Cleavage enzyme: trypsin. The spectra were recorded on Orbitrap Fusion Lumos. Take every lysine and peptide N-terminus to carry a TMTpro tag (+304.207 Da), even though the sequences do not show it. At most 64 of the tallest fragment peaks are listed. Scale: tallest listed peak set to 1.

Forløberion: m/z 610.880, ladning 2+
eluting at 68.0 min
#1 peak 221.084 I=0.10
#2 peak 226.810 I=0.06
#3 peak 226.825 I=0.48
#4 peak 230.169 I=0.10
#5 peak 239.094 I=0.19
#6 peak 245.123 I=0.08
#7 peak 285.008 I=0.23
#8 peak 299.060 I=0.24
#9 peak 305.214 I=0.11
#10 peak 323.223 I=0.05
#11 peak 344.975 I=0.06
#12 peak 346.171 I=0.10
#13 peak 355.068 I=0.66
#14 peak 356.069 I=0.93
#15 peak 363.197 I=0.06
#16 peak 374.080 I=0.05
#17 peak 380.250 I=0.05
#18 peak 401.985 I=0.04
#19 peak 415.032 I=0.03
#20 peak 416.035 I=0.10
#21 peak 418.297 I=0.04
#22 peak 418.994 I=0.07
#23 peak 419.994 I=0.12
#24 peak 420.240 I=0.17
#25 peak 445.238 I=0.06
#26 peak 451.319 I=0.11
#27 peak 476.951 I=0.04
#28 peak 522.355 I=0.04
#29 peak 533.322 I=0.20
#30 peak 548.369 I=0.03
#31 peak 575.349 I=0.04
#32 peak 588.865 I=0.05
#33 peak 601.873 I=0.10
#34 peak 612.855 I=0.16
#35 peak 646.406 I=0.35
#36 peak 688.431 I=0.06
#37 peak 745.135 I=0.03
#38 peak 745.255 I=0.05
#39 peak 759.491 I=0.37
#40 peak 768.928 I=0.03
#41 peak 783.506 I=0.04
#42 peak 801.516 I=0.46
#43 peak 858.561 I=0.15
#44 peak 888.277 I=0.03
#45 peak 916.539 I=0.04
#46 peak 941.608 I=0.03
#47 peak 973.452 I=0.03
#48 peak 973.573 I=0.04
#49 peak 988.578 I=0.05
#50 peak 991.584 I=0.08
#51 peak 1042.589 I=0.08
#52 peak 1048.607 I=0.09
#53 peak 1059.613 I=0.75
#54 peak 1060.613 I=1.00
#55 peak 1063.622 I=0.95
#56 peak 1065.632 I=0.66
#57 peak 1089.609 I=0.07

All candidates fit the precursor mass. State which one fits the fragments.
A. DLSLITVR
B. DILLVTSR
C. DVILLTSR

Option B.

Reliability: firm
Marked peaks:
245.123	y2-17
305.214	whole tag
346.171	y3-17
363.197	y3
420.240	b1
445.238	y4-17
533.322	b2
575.349	y5
601.873	parent-18^2+
646.406	b3
688.431	y6
759.491	b4
783.506	y7-18
801.516	y7
858.561	b5